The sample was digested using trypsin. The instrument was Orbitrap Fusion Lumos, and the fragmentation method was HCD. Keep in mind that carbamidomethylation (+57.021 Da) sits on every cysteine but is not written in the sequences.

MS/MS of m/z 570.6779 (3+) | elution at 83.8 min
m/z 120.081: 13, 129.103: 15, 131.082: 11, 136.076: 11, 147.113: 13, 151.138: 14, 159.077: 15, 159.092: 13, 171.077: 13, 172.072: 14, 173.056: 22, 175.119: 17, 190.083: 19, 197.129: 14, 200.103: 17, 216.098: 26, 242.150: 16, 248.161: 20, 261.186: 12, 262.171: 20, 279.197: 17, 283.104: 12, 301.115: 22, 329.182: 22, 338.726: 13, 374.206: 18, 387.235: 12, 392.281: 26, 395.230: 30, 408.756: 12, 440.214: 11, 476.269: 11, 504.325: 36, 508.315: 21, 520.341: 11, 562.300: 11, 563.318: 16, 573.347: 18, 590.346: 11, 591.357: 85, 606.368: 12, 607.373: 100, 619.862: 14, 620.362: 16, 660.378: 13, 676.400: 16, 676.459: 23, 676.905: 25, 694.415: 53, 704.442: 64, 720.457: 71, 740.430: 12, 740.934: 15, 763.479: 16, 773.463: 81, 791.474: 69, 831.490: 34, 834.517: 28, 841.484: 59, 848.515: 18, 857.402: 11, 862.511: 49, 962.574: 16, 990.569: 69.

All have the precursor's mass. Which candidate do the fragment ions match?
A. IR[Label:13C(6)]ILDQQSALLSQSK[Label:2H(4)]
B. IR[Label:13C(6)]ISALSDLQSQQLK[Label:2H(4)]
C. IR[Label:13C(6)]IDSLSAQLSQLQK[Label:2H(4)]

C

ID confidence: very high, 99%
Fragment annotation: {"y5": 607.373, "b5": 591.357, "b7-18": 773.463, "y6": 720.457, "b7": 791.474, "b9": 990.569, "b6": 704.442, "b8": 862.511, "b4": 504.325, "y7-17": 831.490, "a8": 834.517, "y3": 392.281, "internal SQ": 216.098, "internal QLS": 329.182, "y2-17": 262.171, "y7": 848.515, "b5-18": 573.347, "y2": 279.197, "internal AQ": 200.103, "a9": 962.574, "a7": 763.479, "internal QL": 242.150, "internal SA": 159.077, "y1": 151.138, "b7-18^2+": 387.235, "y2-18": 261.186, "y4": 520.341, "internal SA-28": 131.082, "y5-17": 590.346}